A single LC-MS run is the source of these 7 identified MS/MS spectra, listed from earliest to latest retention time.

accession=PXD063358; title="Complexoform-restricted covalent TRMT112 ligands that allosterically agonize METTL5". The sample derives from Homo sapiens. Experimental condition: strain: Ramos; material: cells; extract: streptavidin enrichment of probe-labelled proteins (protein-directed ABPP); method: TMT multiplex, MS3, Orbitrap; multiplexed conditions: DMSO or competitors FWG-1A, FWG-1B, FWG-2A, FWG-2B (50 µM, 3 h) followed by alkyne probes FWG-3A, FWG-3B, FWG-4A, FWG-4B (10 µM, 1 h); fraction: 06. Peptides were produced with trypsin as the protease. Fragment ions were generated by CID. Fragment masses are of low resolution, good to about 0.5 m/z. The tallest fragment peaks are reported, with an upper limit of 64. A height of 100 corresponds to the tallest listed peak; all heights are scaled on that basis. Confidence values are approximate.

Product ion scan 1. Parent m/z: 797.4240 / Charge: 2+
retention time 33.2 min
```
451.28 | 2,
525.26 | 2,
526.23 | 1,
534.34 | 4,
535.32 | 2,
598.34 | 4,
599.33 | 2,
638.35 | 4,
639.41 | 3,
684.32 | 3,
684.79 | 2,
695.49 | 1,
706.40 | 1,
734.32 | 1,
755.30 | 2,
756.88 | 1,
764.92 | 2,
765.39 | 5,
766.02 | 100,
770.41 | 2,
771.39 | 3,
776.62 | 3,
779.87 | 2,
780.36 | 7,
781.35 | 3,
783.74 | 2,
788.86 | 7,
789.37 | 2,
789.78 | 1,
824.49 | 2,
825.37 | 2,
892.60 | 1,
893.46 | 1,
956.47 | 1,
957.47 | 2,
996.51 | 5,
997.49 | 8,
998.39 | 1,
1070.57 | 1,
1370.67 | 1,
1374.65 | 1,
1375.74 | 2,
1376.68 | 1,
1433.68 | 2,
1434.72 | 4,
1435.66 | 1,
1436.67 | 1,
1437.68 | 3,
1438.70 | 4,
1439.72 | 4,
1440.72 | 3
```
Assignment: [+304.2071]-GYIGEGDM[+15.9949]K[+304.2071]
Certainty: strong
Molecular formula: C57[13C]14H114N12[15N]4O22S; Error: -1.9 ppm; Matched intensity: 6%; Cleavages seen: 2 of 8; Protein's organism: Homo sapiens; Measured neutral mass: 1592.833 Da
Fragment matches:
ion	m/z
y2 +M[+15.9949]K[+304.2071]	598.34
b3 +[+304.2071]-GYI	638.35
b7	996.51

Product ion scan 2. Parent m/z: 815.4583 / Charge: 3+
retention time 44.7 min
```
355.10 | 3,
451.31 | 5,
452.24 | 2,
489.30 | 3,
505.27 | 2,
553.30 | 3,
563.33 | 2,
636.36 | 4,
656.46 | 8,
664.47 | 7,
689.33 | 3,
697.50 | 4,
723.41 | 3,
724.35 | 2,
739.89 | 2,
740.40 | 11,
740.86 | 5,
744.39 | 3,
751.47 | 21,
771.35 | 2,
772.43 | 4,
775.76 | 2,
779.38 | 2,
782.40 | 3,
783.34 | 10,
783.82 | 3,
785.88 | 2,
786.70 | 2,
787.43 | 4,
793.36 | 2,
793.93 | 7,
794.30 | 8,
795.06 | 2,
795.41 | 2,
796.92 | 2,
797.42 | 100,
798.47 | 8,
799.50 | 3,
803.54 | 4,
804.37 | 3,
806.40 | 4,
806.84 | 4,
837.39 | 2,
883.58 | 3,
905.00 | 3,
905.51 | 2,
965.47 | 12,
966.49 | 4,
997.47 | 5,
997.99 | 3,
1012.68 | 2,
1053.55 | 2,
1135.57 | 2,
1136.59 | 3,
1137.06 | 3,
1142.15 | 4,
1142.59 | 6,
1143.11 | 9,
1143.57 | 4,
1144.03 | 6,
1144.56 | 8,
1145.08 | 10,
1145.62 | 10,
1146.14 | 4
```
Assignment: [+304.2071]-AEMSNGAPQELEK[+304.2071]K[+304.2071]
Certainty: strong
Molecular formula: C87[13C]21H181N21[15N]6O33S; Error: -1.3 ppm; Matched intensity: 13%; Cleavages seen: 8 of 13; Protein's organism: Homo sapiens; Measured neutral mass: 2443.353 Da
Fragment matches:
ion	m/z
y1 +K[+304.2071]	451.31
y2 +K[+304.2071]	883.58
y3 +E	1012.68
y7^2+	740.40
y11^2+	905.00
b2 +[+304.2071]-AE	505.27
b3 +M	636.36
b4 +S	723.41
b5 +N	837.39
b7 +GA	965.47
b7 isotope	966.49

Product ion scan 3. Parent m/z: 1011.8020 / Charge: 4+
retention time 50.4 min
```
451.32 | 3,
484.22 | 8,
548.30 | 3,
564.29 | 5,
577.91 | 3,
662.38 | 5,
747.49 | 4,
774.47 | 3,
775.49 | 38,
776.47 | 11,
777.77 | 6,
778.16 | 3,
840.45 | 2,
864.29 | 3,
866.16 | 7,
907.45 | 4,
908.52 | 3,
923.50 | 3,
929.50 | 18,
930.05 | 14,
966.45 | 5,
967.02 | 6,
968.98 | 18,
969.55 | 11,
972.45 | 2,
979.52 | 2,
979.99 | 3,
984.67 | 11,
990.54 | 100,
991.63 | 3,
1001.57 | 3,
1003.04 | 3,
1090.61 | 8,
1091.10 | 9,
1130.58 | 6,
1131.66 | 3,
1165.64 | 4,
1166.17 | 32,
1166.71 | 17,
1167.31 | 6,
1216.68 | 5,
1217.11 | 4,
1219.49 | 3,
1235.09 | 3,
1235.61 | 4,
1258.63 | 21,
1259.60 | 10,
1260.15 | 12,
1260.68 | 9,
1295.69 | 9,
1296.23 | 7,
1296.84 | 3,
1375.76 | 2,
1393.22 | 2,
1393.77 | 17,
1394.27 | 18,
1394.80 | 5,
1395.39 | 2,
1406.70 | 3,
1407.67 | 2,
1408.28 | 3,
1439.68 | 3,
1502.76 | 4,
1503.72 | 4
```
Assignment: [+304.2071]-AGDNIPEEQPVASTPTTVSDGENK[+304.2071]K[+304.2071]DK[+304.2071]
Certainty: very strong
Molecular formula: C149[13C]28H291N37[15N]8O60; Error: -0.4 ppm; Matched intensity: 36%; Cleavages seen: 10 of 26; Protein's organism: Homo sapiens; Measured neutral mass: 4043.179 Da
Fragment matches:
ion	m/z
y1 +K[+304.2071]	451.32
y13^2+	1166.17
y14^2+ +T	1216.68
y15^2+ +S	1260.15
y16^2+ +A	1295.69
y18^2+ +PV	1394.27
y18^3+	929.50
y22^3+	1090.61
b4	662.38
b5 +I	775.49
b7 +PE	1001.57
b8 +E	1130.58
b9 +Q	1258.63
b5 isotope	776.47
b8 isotope	1131.66
b9 isotope	1259.60

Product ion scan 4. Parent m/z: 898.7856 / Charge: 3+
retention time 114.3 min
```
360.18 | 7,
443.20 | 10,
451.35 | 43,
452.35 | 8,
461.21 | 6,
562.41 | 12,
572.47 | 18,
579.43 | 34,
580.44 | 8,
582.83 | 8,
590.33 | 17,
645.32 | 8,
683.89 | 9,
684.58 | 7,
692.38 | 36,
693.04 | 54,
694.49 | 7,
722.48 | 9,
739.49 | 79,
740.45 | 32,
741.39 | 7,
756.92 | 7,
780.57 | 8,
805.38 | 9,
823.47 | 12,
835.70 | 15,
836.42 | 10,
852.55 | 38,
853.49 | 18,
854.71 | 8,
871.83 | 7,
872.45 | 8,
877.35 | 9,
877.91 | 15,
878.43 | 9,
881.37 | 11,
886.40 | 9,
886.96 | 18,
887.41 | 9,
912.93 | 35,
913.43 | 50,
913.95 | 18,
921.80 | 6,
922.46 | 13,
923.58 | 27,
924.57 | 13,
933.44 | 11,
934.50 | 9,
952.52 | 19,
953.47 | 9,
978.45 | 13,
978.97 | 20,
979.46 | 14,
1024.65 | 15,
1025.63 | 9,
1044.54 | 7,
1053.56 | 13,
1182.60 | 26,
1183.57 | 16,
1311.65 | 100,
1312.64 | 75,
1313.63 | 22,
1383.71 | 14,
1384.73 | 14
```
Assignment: [+304.2071]-LEFEETEEPDFTALC[+57.0215]QK[+304.2071]
Certainty: very strong
Molecular formula: C107[13C]14H186N22[15N]4O40S; Error: -1.5 ppm; Matched intensity: 61%; Cleavages seen: 12 of 16; Protein's organism: Homo sapiens; Measured neutral mass: 2693.335 Da
Fragment matches:
ion	m/z
y1 +K[+304.2071]	451.35
y2 +Q	579.43
y3 +C[+57.0215]	739.49
y4 +L	852.55
y5 +A	923.58
y6 +T	1024.65
y9 +PDF	1383.71
y9^2+	692.38
y10^2+ +E	756.92
y12^2+ +TE	871.83
b3 +[+304.2071]-LEF	694.49
b4 +E	823.47
b5 +E	952.52
b6 +T	1053.56
b7 +E	1182.60
b8 +E	1311.65
b12^2+	886.40
b13^2+ +A	921.80
b14^2+ +L	978.97
y2-NH3	562.41
b13-H2O^2+	912.93
y1 isotope	452.35
y2 isotope	580.44
y3 isotope	740.45
y4 isotope	853.49
b5 isotope	953.47
b7 isotope	1183.57
b8 isotope	1312.64
y9 isotope	1384.73

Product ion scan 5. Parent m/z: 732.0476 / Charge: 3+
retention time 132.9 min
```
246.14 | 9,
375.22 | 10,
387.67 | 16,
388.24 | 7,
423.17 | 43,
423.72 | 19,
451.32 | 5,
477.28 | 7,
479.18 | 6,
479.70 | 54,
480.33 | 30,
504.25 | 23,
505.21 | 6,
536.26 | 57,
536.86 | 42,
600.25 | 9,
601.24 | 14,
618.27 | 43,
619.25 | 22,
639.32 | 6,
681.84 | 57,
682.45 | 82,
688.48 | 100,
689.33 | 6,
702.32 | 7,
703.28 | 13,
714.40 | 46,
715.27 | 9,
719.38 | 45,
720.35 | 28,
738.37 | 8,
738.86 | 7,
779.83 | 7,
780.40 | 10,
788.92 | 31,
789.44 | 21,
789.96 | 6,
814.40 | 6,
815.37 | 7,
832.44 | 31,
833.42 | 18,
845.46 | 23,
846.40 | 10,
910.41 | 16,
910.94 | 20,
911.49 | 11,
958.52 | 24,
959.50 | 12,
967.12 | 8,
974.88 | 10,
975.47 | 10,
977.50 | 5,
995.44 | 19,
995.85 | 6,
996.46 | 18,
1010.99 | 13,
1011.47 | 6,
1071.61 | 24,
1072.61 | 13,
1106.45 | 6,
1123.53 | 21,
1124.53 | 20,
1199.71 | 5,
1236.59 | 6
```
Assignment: [+304.2071]-GDPEAALIQYLTNEEAR
Certainty: very strong
Molecular formula: C89[13C]7H153N23[15N]2O33; Error: -1.3 ppm; Matched intensity: 51%; Cleavages seen: 14 of 16; Protein's organism: Homo sapiens; Measured neutral mass: 2193.121 Da
Fragment matches:
ion	m/z
y2 +AR	246.14
y3 +E	375.22
y4 +E	504.25
y5 +N	618.27
y6 +T	719.38
y7 +L	832.44
y8 +Y	995.44
y9 +Q	1123.53
y10 +I	1236.59
b2 +[+304.2071]-GD	477.28
b4 +PE	703.28
b5^2+ +A	387.67
b6 +A	845.46
b7 +L	958.52
b8 +I	1071.61
b8^2+	536.26
b9 +Q	1199.71
b10^2+ +Y	681.84
b11^2+ +L	738.37
b12^2+ +T	788.92
b14^2+ +NE	910.94
b15^2+ +E	975.47
b16^2+ +A	1010.99
y5-NH3	601.24
y7-H2O	814.40
y7-NH3	815.37
y8-H2O	977.50
y9-NH3	1106.45
b12-H2O^2+	779.83
y5-H2O or b9^2+	600.25
y4 isotope	505.21
y5 isotope	619.25
y7 isotope	833.42
b6 isotope	846.40
b7 isotope	959.50
b8 isotope	1072.61

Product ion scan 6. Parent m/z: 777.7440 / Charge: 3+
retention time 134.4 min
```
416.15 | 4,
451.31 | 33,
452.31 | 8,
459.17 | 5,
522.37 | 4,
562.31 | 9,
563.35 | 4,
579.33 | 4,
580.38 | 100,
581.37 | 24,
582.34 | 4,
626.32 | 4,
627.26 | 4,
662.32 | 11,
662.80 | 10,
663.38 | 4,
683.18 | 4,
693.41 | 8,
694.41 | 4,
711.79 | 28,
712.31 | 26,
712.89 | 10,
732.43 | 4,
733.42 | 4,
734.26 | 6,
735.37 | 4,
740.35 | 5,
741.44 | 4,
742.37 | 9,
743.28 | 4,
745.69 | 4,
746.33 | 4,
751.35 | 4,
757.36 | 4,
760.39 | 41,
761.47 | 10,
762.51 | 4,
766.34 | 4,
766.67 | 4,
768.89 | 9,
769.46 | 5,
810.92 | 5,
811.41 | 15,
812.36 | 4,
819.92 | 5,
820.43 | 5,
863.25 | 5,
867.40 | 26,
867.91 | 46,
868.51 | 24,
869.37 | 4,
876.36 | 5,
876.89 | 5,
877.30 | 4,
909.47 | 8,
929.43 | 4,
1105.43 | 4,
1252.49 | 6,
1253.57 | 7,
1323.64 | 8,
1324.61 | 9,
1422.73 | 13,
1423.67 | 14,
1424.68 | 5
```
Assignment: [+42.0106]-MELPAVGEHVFAVESIEK[+304.2071]
Certainty: very strong
Molecular formula: C99[13C]7H168N22[15N]2O32S; Error: -2.2 ppm; Matched intensity: 48%; Cleavages seen: 9 of 17; Protein's organism: Homo sapiens; Measured neutral mass: 2330.210 Da
Fragment matches:
ion	m/z
y1 +K[+304.2071]	451.31
y2 +E	580.38
y3 +I	693.41
y5 +ES	909.47
b3 +[+42.0106]-MEL	416.15
b7	740.35
b10 +EHV	1105.43
b11 +F	1252.49
b12 +A	1323.64
b12^2+	662.32
b13 +V	1422.73
b13^2+	711.79
b15^2+ +ES	819.92
b16^2+ +I	876.36
y2-H2O	562.31
b15-H2O^2+	810.92
b16-H2O^2+	867.40
y1 isotope	452.31
y2 isotope	581.37
y3 isotope	694.41
b13 isotope	1423.67

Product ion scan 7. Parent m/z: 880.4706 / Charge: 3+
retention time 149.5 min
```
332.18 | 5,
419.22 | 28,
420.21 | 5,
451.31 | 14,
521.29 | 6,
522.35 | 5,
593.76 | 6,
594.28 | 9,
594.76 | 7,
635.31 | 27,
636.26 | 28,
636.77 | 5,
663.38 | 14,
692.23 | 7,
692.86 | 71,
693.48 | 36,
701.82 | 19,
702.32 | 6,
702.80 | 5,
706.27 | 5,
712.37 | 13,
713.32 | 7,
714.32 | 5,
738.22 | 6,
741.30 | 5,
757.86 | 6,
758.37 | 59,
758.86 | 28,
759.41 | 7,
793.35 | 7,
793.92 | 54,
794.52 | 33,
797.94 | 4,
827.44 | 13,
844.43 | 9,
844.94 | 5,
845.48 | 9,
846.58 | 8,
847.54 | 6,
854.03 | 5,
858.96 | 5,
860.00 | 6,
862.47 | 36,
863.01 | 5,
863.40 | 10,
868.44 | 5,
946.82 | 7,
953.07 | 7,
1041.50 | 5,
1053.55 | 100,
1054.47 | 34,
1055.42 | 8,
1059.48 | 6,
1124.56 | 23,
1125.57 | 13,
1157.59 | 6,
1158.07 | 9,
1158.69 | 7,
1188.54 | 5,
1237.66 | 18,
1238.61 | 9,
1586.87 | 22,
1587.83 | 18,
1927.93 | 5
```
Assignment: [+304.2071]-GAPAEDPVFTILAPEDPPVPFR
Certainty: strong
Molecular formula: C117[13C]7H188N26[15N]2O35; Error: -2.6 ppm; Matched intensity: 56%; Cleavages seen: 9 of 21; Protein's organism: Homo sapiens; Measured neutral mass: 2638.390 Da
Fragment matches:
ion	m/z
y3 +PFR	419.22
y6 +PPV	712.37
y7 +D	827.44
y9 +PE	1053.55
y10 +A	1124.56
y11 +L	1237.66
b6	845.48
b8 +PV	1041.50
b8^2+	521.29
b9 +F	1188.54
b11^2+ +TI	701.82
b12^2+ +L	758.37
b13 +A	1586.87
b13^2+	793.92
b16 +PED	1927.93
b11-H2O^2+	692.86
y3 isotope	420.21
y6 isotope	713.32
y9 isotope	1054.47
y10 isotope	1125.57
y11 isotope	1238.61
b13 isotope	1587.83